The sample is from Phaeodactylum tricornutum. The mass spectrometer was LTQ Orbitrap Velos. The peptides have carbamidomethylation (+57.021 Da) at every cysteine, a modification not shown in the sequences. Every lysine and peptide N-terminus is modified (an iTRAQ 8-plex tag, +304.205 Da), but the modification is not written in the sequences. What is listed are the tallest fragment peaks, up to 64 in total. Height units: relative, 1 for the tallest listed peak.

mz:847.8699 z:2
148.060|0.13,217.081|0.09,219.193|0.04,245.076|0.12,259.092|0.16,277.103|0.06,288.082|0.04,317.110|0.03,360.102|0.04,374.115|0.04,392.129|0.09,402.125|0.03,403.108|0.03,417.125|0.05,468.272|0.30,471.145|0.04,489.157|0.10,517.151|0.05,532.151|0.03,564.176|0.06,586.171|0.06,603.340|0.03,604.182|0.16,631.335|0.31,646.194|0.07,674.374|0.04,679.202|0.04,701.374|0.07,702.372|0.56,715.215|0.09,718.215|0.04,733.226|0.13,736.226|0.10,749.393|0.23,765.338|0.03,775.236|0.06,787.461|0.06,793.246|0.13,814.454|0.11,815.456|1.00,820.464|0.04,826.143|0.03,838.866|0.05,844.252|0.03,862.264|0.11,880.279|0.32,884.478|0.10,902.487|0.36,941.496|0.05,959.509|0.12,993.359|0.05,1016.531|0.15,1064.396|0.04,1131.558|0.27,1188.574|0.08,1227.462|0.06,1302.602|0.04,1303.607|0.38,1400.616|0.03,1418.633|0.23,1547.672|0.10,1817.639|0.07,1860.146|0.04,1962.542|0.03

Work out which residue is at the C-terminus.
The residue is glutamate (E).

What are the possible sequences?
YYAISGGDGDDEE - 99%

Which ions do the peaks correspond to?
148.060,y1
217.081,internal-DE-CO
245.076,internal-DE
259.092,y2-H2O
277.103,y2
288.082,internal-DGD
317.110,internal-SGGD
360.102,internal-DDE
374.115,y3-H2O
392.129,y3
403.108,internal-DGDD
417.125,internal-GDDE
468.272,b1
564.176,y5
603.340,a2
631.335,b2
674.374,a3
679.202,y6
702.372,b3
718.215,y7-H2O
736.226,y7
775.236,y8-H2O
787.461,a4
793.246,y8
815.456,b4
838.866,parent-H2O++
862.264,y9-H2O
880.279,y9
884.478,b5-H2O
902.487,b5
941.496,b6-H2O
959.509,b6
993.359,y10
1016.531,b7
1064.396,y11
1131.558,b8
1188.574,b9
1227.462,y12
1303.607,b10
1400.616,b11-H2O
1418.633,b11
1547.672,b12

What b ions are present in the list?
b1, b2, b3, b4, b5, b6, b7, b8, b9, b10, b11 and b12.

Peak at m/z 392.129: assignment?
m/z 392.129 = y3; the last 3 residues (DEE), charge 1+.